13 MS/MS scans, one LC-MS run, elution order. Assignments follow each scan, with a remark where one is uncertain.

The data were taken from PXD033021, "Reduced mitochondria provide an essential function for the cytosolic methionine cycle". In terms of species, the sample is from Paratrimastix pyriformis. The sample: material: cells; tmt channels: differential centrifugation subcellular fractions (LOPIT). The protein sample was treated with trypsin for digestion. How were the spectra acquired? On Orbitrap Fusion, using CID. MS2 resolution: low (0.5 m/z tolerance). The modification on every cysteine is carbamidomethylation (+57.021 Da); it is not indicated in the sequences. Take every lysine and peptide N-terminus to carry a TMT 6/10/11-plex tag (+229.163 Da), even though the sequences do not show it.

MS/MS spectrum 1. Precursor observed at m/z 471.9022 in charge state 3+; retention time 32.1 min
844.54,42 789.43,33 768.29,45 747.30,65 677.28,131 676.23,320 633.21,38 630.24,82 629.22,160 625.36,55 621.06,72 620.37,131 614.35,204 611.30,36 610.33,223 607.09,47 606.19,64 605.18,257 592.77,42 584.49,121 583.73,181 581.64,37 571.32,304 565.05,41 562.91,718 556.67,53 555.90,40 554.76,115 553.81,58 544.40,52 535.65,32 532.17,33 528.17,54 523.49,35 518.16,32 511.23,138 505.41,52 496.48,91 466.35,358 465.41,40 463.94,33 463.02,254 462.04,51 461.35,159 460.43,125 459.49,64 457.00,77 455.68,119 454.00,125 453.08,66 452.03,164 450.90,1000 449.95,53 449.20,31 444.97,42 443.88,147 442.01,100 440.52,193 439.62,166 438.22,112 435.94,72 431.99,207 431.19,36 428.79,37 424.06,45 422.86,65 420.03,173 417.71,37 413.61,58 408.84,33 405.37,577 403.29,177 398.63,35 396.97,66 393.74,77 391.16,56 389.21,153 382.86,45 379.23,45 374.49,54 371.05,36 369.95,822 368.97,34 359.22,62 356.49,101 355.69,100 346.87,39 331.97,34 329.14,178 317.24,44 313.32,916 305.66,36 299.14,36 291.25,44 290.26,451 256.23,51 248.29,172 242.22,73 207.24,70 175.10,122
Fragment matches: y1 (175.10), y2 (290.26), y5 (605.18), y6 (676.23), y7 (789.43), b3 (511.23), b4 (625.36), b4^2 (313.32), b5^2 (369.95), b9^2 (562.91), b10^2 (620.37), b8-H2O^2 (496.48), b6^2 or y3 (405.37), precursor-H2O^3 (466.35), y5 iso1 (606.19), y6 iso1 (677.28)
Candidate peptides: {"GSHNLAQ(deam)ADDR": "90%"}
Chemical formula: C54[13C]4H93N18[15N]O22
Intensity explained: 39%

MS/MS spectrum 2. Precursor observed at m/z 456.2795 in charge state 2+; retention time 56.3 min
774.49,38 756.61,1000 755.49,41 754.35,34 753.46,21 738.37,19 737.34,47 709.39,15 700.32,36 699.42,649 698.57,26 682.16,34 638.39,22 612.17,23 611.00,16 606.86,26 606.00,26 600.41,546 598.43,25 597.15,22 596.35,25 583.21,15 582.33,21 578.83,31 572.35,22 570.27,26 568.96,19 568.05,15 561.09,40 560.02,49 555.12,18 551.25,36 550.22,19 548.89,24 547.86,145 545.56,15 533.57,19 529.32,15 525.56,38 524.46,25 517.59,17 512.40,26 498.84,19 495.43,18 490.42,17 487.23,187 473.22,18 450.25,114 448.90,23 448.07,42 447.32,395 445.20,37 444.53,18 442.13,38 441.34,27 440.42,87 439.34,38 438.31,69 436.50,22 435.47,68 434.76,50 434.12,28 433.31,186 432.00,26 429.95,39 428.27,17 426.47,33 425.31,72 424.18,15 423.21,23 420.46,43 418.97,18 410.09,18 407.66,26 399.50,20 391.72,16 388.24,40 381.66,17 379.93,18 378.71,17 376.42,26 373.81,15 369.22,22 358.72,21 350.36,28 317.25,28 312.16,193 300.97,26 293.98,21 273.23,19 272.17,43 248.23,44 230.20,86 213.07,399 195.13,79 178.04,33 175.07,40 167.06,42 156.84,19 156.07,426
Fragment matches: y1 (156.07), y2 (213.07), y3 (312.16), y4 (425.31), b2 (388.24), b3 (487.23), b4 (600.41), b5 (699.42), b6 (756.61), y2-H2O (195.13), b4-H2O (582.33), precursor-H2O^2 (447.32), b5 iso1 (700.32)
Candidate peptides: {"ASVLVGH": "55%", "ASVLGVH": "20%"}

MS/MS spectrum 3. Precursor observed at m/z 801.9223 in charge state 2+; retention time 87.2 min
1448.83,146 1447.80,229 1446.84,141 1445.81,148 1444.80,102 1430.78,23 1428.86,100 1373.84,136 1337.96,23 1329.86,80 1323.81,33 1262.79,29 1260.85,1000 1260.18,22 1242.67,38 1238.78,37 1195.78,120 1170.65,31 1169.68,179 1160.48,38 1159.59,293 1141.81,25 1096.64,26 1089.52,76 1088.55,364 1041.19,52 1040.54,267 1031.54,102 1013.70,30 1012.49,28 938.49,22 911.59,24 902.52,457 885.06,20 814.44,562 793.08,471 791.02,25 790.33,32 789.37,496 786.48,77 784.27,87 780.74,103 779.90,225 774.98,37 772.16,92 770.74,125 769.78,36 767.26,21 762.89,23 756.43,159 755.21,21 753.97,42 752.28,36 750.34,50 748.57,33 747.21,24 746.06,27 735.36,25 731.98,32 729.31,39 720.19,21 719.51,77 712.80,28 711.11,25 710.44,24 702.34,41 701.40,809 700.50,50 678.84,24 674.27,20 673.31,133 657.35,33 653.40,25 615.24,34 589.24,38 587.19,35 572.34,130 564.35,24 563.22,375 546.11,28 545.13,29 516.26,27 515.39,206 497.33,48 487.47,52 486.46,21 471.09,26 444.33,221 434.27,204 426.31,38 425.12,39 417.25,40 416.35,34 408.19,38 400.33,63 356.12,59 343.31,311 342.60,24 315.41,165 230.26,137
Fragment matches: y3 (434.27), y4 (563.22), y6 (789.37), y7 (902.52), y8 (1031.54), y9 (1088.55), y10 (1159.59), y11 (1260.85), b1 (343.31), b2 (444.33), b3 (515.39), b4 (572.34), b5 (701.40), b6 (814.44), b7 (911.59), b8 (1040.54), b9 (1169.68), b11 (1428.86), y3-NH3 (417.25), y11-H2O (1242.67), b3-H2O (497.33), a1 (315.41), a3 (487.47), precursor-H2O^2 (793.08), y4 iso1 (564.35), b5 iso1 (702.34), y6 iso1 (790.33), y9 iso1 (1089.52), y10 iso1 (1160.48), b9 iso1 (1170.65)
Candidate peptides: {"ITAGELPEQ(deam)CVR": "99%"}
Chemical formula: C65[13C]4H116N17[15N]O23S
Intensity explained: 64%

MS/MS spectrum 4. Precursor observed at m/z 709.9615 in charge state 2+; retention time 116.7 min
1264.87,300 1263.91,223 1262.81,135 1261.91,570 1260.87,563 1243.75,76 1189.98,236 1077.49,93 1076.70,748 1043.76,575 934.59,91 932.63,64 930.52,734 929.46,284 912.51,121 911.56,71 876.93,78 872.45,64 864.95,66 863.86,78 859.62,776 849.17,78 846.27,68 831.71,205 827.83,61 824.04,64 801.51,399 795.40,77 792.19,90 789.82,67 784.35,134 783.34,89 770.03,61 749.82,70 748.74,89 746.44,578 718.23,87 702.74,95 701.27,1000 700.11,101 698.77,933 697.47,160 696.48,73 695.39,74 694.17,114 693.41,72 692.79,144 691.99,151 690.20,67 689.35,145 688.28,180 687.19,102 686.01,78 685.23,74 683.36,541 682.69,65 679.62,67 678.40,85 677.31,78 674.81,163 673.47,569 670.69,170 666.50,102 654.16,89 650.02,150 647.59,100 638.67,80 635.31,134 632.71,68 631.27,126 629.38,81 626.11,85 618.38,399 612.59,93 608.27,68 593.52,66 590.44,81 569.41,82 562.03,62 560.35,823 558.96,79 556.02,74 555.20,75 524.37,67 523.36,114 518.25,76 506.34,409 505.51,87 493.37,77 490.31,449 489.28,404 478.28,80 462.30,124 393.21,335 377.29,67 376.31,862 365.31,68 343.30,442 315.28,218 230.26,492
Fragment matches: y1 (376.31), y2 (489.28), y3 (560.35), y4 (673.47), y5 (801.51), y6 (929.46), y7 (1076.70), b1 (343.30), b2 (490.31), b3 (618.38), b4 (746.44), b5 (859.62), b6 (930.52), b7 (1043.76), y6-H2O (911.56), b6-H2O (912.51), a1 (315.28), a2 (462.30), a3 (590.44), precursor-H2O^2 (701.27), y1 iso1 (377.29)
Candidate peptides: {"LFQQIAIK": "99%"}
Chemical formula: C62[13C]8H117N13[15N]2O15
Intensity explained: 47%

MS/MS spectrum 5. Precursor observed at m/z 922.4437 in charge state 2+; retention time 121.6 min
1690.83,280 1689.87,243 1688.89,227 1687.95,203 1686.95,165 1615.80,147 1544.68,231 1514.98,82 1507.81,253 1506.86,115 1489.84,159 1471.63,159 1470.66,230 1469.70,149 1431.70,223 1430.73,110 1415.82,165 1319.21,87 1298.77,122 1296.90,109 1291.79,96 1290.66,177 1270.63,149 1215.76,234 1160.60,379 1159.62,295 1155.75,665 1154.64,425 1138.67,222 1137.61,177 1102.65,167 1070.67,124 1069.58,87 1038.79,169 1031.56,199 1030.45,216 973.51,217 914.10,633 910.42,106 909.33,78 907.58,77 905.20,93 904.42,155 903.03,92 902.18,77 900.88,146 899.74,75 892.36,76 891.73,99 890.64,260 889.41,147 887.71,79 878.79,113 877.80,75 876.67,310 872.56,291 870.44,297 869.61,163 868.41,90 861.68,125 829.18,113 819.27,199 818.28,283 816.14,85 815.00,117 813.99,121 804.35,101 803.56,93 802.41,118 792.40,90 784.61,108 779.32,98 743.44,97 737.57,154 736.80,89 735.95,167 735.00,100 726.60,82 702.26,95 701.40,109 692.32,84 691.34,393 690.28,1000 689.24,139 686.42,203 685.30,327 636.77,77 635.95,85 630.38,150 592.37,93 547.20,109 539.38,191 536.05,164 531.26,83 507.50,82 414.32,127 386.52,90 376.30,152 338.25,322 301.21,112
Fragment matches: y2 (338.25), y5 (685.30), y9 (1155.75), y10 (1270.63), y10^2 (635.95), y11 (1430.73), b1 (301.21), b2 (414.32), b4 (689.24), b5 (818.28), b7 (1030.45), b8 (1159.62), b9 (1290.66), b11 (1506.86), y7-H2O (909.33), y7-NH3 (910.42), b9 iso1 (1291.79)
Candidate peptides: {"ALCDQ(deam)VIEMSEYR": "80%"}

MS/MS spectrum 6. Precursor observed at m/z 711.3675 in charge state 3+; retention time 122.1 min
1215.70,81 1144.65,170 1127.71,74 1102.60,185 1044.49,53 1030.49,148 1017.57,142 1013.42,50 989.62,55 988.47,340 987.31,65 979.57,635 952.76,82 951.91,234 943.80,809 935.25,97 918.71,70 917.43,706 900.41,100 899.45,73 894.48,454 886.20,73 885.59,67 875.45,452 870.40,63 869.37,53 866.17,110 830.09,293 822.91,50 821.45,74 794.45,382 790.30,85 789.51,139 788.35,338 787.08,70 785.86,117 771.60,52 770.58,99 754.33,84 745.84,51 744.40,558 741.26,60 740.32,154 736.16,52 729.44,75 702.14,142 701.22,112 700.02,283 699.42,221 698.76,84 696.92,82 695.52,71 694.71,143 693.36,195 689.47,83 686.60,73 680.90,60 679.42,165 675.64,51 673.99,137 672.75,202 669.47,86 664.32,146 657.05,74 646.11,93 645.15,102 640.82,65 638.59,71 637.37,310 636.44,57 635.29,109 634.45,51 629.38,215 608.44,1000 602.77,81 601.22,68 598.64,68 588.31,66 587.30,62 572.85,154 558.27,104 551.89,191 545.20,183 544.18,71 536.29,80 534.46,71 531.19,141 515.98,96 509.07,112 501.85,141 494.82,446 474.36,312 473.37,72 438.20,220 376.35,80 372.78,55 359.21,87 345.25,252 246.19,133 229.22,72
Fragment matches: y2 (246.19), y3 (345.25), y4 (474.36), y5 (545.20), y7 (788.35), y8 (917.43), y9 (1030.49), y9^2 (515.98), y10 (1144.65), y10^2 (572.85), y11^2 (629.38), y12^2 (694.71), b3 (531.19), b4 (588.31), b7 (875.45), b8 (988.47), b8^2 (494.82), b9 (1102.60), b9^2 (551.89), b10 (1215.70), b10^2 (608.44), b13^2 (794.45), b14^2 (830.09), b15^2 (894.48), b16^2 (943.80), b17^2 (979.57), y8-NH3 (900.41), b6 or y13^2 (744.40), y7 iso1 (789.51), b8 iso1 (989.62)
Candidate peptides: {"SDVGGVMLNIENEAQ(deam)VAR": "98%"}
Chemical formula: C86[13C]4H151N24[15N]O32S
Intensity explained: 57%

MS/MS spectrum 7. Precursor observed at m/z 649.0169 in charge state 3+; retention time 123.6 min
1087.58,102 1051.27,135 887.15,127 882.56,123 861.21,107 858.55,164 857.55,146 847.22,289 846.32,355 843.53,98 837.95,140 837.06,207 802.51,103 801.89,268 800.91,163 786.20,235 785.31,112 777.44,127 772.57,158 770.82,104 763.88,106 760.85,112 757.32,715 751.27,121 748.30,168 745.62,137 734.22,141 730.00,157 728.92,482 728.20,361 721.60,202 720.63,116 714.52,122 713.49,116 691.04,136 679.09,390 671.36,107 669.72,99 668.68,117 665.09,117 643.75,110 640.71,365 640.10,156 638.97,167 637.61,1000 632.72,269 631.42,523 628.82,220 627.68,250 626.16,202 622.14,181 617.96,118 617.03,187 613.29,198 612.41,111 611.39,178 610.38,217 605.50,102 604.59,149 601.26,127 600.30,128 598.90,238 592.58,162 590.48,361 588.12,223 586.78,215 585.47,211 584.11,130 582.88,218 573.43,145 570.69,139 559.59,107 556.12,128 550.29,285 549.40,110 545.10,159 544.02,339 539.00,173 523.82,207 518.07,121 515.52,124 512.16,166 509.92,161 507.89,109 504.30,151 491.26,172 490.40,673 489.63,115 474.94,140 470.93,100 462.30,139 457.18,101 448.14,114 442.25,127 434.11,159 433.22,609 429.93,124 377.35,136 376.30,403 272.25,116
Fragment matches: none made
Candidate peptides: unidentified

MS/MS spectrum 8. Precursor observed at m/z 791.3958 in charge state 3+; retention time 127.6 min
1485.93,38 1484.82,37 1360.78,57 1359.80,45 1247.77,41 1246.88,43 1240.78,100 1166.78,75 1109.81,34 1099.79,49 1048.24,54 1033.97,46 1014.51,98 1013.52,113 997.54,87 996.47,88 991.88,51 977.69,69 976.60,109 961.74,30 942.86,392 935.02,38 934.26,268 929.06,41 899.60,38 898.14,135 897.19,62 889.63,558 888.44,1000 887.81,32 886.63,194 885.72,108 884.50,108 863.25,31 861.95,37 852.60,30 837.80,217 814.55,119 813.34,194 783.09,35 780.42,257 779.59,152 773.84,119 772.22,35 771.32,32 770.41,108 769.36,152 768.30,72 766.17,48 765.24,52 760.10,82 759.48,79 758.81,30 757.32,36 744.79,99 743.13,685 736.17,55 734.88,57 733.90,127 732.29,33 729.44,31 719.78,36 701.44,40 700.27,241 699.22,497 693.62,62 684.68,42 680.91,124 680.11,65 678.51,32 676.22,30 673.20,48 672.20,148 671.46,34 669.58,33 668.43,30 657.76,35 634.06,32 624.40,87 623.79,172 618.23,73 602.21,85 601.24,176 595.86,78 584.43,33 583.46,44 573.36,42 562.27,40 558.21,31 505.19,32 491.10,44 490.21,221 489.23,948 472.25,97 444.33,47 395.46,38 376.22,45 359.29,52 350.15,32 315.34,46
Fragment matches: y4 (489.23), y6 (699.22), y6^2 (350.15), y7 (813.34), y8 (884.50), y9 (1013.52), y13 (1484.82), y13^2 (743.13), b2 (505.19), b3 (618.23), b4 (732.29), b6 (888.44), b9^2 (623.79), b10 (1359.80), b11^2 (744.79), b12^2 (780.42), b13^2 (837.80), b15^2 (942.86), y4-NH3 (472.25), y9-NH3 (996.47), y13-H2O^2 (733.90), y4 iso1 (490.21), y6 iso1 (700.27), b6 iso1 (889.63), y13 iso1 (1485.93)
Candidate peptides: {"CDINGVPNFIEANPLPGCR": "99%"}
Chemical formula: C99[13C]4H163N28[15N]O31S2
Intensity explained: 56%

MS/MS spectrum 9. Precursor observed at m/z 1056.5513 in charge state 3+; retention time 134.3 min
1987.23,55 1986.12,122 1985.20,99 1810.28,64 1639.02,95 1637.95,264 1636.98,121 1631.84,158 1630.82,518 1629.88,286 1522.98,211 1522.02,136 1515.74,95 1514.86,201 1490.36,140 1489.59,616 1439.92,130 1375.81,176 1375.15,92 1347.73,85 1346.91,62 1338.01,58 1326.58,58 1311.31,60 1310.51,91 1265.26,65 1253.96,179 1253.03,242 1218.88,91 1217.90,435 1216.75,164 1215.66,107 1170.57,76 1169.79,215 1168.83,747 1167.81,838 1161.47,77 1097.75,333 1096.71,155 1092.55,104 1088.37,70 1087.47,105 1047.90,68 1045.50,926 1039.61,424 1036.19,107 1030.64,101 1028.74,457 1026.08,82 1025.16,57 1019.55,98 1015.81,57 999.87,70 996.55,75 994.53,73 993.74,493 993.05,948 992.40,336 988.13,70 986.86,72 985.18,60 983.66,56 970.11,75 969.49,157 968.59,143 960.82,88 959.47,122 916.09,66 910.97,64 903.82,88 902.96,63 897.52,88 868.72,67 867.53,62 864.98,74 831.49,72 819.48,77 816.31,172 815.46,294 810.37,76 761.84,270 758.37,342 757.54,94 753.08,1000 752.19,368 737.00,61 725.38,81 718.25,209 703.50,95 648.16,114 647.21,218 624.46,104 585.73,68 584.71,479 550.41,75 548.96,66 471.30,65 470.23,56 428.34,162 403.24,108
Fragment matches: y3 (403.24), y5 (647.21), y6 (718.25), y7 (831.49), y8 (959.47), y9 (1087.47), y10 (1215.66), y19^2 (1036.19), b2 (428.34), b4 (624.46), b5 (725.38), b7 (968.59), b8 (1096.71), b9 (1167.81), b13 (1522.02), b13^2 (761.84), b14 (1636.98), b15^2 (867.53), b16^2 (902.96), y5 iso1 (648.16), y9 iso1 (1088.37)
Candidate peptides: {"VVPVTGWQAPGTVDPAM(ox)QQQLADEEVR as its M+1 isotope": "70%", "VVPVTGWQAP(ox)GTVDPAMQQQLADEEVR as its M+1 isotope": "10%"}

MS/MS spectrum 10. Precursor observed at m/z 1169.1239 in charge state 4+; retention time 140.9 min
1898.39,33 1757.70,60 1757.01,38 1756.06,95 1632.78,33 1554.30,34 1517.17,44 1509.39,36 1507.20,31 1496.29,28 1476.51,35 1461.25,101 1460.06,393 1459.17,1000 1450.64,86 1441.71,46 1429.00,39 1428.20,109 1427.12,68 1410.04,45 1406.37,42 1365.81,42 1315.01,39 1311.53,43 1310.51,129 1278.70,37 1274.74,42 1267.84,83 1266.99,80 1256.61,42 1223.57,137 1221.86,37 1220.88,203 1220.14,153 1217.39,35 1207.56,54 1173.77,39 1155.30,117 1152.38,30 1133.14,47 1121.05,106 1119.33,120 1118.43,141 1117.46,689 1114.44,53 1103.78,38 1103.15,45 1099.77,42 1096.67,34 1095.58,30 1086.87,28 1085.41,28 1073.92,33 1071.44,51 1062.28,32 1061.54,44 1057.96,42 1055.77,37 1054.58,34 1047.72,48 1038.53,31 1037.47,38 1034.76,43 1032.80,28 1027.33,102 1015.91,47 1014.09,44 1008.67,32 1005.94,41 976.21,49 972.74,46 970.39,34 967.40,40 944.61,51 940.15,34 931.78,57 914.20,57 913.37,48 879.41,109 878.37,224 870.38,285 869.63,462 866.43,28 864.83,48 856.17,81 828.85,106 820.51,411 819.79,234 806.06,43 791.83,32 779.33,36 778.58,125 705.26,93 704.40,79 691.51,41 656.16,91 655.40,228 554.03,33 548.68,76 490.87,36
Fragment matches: y8 (944.61), y20^2 (1117.46), y21^2 (1173.77), y22^2 (1223.57), y24^2 (1310.51), y27^2 (1459.17), b5 (1095.58), b7^2 (655.40), b8^2 (705.26), b9^2 (778.58), b10^2 (828.85), b11 (1756.06), b11^2 (878.37), b14^2 (1027.33), b18^2 (1220.14), b11-H2O^2 (869.63), b11 iso1 (1757.01)
Candidate peptides: {"KEYTDVDVFTVPAESSVLPPGVTLNTEHQDLITPVM(ox)VR as its M+2 isotope": "75%", "KEYTDVDVFTVPAESSVLPPGVTLN(deam)TEHQDLITPVM(ox)VR as its M+1 isotope": "10%"}

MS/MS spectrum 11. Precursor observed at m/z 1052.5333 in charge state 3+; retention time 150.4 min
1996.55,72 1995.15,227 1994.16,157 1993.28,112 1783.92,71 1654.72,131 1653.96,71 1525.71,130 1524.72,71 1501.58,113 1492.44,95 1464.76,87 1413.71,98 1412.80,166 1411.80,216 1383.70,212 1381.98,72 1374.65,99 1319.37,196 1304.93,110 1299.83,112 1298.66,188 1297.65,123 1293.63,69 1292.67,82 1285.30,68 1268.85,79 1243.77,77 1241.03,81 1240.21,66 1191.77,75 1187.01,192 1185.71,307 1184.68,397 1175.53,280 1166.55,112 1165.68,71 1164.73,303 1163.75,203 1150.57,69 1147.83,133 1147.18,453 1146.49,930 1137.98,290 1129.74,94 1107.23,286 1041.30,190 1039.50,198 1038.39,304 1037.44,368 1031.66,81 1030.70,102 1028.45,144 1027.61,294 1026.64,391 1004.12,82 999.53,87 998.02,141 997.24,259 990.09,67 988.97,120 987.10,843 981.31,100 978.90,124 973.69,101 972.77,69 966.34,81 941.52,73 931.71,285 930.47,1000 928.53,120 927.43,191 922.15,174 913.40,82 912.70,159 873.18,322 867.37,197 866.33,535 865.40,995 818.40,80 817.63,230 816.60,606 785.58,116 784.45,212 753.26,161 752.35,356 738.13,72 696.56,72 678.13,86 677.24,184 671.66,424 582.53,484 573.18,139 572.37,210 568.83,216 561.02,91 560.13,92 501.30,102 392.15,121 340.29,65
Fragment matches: y3 (392.15), y6 (677.24), y8 (865.40), y10 (1037.44), y11 (1184.68), y12 (1297.65), y14 (1524.72), y15 (1653.96), y18^2 (997.24), y22^2 (1187.01), y24^2 (1292.67), b3 (501.30), b4 (572.37), b6 (784.45), b8 (912.70), b9 (1026.64), b10 (1163.75), b10^2 (582.53), b13^2 (752.35), b14^2 (816.60), b15^2 (873.18), b16^2 (930.47), b20^2 (1146.49), b22^2 (1240.21), b23^2 (1268.85), y11-H2O (1166.55), b11-NH3 (1243.77), y6 iso1 (678.13), b6 iso1 (785.58), y8 iso1 (866.33), b9 iso1 (1027.61), y10 iso1 (1038.39), y11 iso1 (1185.71)
Candidate peptides: {"SIAAVLGANHPLEELNLFGN(deam)GMGVEGCR": "98%"}
Chemical formula: C133[13C]4H220N37[15N]O43S2
Intensity explained: 49%

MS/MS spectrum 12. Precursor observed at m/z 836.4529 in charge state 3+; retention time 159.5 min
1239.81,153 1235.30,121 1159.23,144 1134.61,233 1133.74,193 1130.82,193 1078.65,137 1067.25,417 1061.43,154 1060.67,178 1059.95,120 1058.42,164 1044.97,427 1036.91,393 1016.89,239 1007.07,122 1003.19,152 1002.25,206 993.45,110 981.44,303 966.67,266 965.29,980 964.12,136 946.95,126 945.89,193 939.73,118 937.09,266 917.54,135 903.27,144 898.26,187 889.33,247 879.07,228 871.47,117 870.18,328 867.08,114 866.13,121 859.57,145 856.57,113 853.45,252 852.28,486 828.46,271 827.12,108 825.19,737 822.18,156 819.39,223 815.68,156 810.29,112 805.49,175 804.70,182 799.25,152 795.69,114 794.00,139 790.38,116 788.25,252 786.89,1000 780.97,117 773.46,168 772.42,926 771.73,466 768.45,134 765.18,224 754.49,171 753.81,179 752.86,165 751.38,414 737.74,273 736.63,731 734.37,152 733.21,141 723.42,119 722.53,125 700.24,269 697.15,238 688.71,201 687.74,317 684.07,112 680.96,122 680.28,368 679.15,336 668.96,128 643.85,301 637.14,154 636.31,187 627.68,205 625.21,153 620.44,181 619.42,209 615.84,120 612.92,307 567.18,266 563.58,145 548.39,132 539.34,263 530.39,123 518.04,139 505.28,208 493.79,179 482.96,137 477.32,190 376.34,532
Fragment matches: y1 (376.34), y2 (505.28), y3 (636.31), y4 (751.38), y5 (852.28), y6 (965.29), y10^2 (687.74), b8^2 (615.84), b9^2 (680.28), b10^2 (736.63), b11^2 (771.73), b12^2 (828.46), b13^2 (879.07), b15^2 (1002.25), b13-H2O^2 (870.18), y5 iso1 (853.45)
Candidate peptides: {"FHLPN(deam)FFPQLALTDMEK": "90%"}
Chemical formula: C113[13C]8H181N23[15N]2O30S
Intensity explained: 26%

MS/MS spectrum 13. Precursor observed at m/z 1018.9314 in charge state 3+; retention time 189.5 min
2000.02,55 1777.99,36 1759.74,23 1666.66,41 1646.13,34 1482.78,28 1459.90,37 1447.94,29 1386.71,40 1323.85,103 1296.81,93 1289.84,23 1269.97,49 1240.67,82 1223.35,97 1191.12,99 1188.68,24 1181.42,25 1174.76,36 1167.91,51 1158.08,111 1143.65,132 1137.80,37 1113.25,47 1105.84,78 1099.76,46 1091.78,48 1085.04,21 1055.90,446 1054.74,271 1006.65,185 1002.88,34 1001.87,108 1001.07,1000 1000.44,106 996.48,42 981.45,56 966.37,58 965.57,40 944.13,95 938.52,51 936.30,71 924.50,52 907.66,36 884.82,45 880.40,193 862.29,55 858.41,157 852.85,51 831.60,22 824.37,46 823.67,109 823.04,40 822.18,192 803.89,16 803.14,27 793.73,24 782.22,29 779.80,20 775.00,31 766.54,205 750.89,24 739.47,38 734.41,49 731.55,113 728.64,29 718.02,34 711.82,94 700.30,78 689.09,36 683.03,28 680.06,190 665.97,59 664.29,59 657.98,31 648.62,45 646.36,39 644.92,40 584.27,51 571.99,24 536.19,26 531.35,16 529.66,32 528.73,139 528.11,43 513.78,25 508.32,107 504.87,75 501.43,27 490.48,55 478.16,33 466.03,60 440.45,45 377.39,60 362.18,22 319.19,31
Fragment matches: y8 (1054.74), y9 (1167.91), y14^2 (884.82), y18^2 (1105.84), b1 (377.39), b2 (490.48), b13^2 (823.67), b14^2 (880.40), b15^2 (944.13), b16 (2000.02), b16^2 (1001.07), b20^2 (1191.12), b21^2 (1240.67)
Candidate peptides: {"FIPAADSLLEM(ox)IVLQLPSPVVAQK as its M+1 isotope": "70%"}